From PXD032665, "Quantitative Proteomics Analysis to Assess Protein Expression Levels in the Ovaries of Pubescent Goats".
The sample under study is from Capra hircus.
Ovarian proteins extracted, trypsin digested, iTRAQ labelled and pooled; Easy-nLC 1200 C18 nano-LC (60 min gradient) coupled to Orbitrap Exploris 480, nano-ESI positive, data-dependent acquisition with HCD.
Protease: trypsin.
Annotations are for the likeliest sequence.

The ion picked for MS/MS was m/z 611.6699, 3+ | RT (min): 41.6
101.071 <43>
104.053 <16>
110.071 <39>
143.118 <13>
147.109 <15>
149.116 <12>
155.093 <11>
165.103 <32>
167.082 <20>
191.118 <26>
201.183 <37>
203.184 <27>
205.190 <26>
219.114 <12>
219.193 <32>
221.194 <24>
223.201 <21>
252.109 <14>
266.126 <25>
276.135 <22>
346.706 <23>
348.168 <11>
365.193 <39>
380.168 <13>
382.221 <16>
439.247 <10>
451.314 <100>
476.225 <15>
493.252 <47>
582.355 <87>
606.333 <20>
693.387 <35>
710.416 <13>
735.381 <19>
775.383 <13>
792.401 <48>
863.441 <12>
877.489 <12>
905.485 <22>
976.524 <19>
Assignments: {"101.071": "imm(Q)", "104.053": "imm(M)", "110.071": "imm(H)", "191.118": "int(AF-CO)", "219.114": "int(AF)", "252.109": "int(NH)", "266.126": "int(HQ)", "276.135": "int(FQ)", "348.168": "b3-NH3", "365.193": "b3", "380.168": "int(NHQ)", "451.314": "y1", "476.225": "b4-NH3", "493.252": "b4", "582.355": "y2", "606.333": "b5", "693.387": "y3-NH3", "710.416": "y3", "735.381": "b6", "775.383": "b7-NH3", "792.401": "b7", "877.489": "a8", "905.485": "b8", "976.524": "b9"}
Candidate: LNHQLEGLAFQMK(+304.21), probability 99%
Modified residues: an iTRAQ 8-plex tag on K13
Elemental formula: C75[13C]7H133N22[15N]O22S
Explained intensity: 68%
Bonds covered: 10 of 12
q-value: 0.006
Order taken from the database: L1-H3